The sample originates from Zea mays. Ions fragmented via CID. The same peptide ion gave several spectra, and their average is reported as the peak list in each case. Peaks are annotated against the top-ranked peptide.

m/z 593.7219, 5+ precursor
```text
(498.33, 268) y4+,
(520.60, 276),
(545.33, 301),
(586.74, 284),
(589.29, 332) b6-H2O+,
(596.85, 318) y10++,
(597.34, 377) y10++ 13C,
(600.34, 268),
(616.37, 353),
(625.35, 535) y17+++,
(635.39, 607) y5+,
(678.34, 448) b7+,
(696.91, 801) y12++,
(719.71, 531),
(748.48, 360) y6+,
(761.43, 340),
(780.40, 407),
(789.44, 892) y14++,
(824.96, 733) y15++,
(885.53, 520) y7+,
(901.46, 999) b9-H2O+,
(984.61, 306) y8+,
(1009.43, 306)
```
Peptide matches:
1. ASSLTFAIQDGPQAGQTVAHVHIHLIPR - 0.90
Modifications: none
Chemical formula: C132H210N40O38
Theoretical neutral mass: 2963.5730 Da
Share of listed intensity explained: 71%
Bond coverage: 11 of 27